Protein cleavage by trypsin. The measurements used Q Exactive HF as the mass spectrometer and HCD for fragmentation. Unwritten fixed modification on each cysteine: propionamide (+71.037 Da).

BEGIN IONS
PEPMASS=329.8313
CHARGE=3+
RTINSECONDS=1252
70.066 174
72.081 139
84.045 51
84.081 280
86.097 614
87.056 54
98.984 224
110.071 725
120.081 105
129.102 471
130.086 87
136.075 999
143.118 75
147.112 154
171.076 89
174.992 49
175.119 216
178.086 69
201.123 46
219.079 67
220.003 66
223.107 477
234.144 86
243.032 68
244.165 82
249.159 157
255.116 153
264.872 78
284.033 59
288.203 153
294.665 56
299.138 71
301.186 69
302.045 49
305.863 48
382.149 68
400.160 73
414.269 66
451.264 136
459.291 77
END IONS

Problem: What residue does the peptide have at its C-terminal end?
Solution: R, that is, arginine.

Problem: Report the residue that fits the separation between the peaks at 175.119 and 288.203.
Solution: The gap amounts to 113.084; the matching residue is leucine or isoleucine (L/I) at residue mass 113.084.

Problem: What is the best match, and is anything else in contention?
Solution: HFDHYIR
Confidence in the match: high

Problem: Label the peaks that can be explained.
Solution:
* 136.075 = imm(Y)
* 110.071 = imm(H)
* 86.097 = imm(L/I)
* 175.119 = y1
* 288.203 = y2
* 451.264 = y3
* 120.081 = imm(F)
* 400.160 = b3
* 382.149 = b3-H2O
* 294.665 = y4^2

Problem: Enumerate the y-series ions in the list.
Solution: y1, y2, y3 and y4.

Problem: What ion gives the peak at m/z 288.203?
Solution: The ion y2 gives the peak at m/z 288.203; it corresponds to the last 2 residues (IR), charge 1+.

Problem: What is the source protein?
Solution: Kynurenine--oxoglutarate transaminase 1 (KYAT1, Q16773), residues 392 to 398.

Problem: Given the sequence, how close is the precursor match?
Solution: The deviation from the calculated m/z of 329.8314 is -0.2 ppm.